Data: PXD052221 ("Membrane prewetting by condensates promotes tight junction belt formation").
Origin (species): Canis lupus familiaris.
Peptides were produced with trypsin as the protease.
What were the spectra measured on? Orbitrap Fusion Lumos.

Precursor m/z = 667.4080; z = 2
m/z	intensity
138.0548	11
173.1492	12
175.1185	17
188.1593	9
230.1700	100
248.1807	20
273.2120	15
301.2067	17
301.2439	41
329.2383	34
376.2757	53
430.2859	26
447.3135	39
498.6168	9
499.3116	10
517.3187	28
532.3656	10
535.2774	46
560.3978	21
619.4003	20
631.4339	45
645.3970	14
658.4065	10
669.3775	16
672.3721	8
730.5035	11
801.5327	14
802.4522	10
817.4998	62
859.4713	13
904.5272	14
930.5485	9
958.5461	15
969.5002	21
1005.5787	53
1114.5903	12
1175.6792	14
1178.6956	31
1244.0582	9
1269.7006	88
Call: [+229.1629]-VTSPTSGVK[+229.1629] (confidence 99%)
Chemical formula: C53[13C]8H106N12[15N]2O18
Error: -0.3 ppm
Observed mass: 1332.801 Da
Stretches of unproven order: P4-T5
Interpreted peaks:
| m/z | ion |
|---|---|
| 230.1700 | tag ion |
| 301.2439 | a1 |
| 329.2383 | b1 |
| 376.2757 | y1 |
| 430.2859 | b2 |
| 499.3116 | b3-H2O |
| 517.3187 | b3 |
| 532.3656 | y3 |
| 619.4003 | y4 |
| 658.4065 | prec-H2O^2 |
| 802.4522 | b6 |
| 817.4998 | y6 |
| 859.4713 | b7 |
| 904.5272 | y7 |
| 930.5485 | a8 |
| 958.5461 | b8 |
| 1005.5787 | y8 |